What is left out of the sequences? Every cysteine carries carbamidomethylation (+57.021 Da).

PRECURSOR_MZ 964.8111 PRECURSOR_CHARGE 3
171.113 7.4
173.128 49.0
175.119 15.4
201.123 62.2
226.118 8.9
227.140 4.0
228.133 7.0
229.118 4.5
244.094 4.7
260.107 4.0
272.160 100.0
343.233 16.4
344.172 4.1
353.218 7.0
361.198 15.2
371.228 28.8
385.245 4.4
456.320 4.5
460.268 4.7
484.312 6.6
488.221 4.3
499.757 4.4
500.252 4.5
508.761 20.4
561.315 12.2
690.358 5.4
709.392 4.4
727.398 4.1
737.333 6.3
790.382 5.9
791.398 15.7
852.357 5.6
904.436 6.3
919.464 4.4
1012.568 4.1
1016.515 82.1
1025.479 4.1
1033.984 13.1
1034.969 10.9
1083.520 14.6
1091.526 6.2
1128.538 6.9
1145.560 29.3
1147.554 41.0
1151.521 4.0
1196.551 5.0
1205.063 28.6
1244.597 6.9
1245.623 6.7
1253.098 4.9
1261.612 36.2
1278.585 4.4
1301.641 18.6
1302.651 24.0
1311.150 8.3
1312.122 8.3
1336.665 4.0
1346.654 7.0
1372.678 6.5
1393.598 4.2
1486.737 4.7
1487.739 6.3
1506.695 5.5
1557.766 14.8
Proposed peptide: SLAVLDGAVCVLDANAGVEPQTETVWR with a sodium ion in place of a proton (+21.982 Da); the site is not settled 90%
From protein: Elongation factor G (fusA, Q5LMR4)
Taxon: Ruegeria pomeroyi
Neutral mass: 2891.411 Da
What each peak is: 171.113 [internal AV], 173.128 [a2], 175.119 [y1], 201.123 [b2], 226.118 [internal PQ], 228.133 [internal GAV], 229.118 [internal LD], 244.094 [internal DGA], 260.107 [internal VC], 272.160 [b3], 343.233 [a4], 344.172 [y2-NH3], 353.218 [b4-H2O], 361.198 [y2], 371.228 [b4], 456.320 [a5], 460.268 [y3], 484.312 [b5], 499.757 [y8-H2O++], 500.252 [y8-NH3++], 508.761 [y8++], 561.315 [y4], 690.358 [y5], 709.392 [b8-H2O], 727.398 [b8], 791.398 [y6], 904.436 [y16++], 919.464 [y7], 1016.515 [y8], 1025.479 [y18-NH3++], 1033.984 [y18++], 1083.520 [y19++], 1128.538 [y9-NH3], 1145.560 [y9], 1147.554 [y21++], 1196.551 [y22-NH3++], 1205.063 [y22++], 1253.098 [y23-NH3++], 1261.612 [y23++], 1301.641 [y11], 1302.651 [y11 isotope], 1311.150 [y24++], 1346.654 [y25++], 1372.678 [y12], 1486.737 [y13], 1487.739 [y13 isotope], 1557.766 [y14]

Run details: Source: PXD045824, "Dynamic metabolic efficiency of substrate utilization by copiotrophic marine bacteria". The study's record names Alteromonas macleodii and Ruegeria pomeroyi DSS-3. Sample details: strain: DSS-3; material: cells; medium: acetate. Protease: trypsin. Which instrument? Orbitrap Fusion.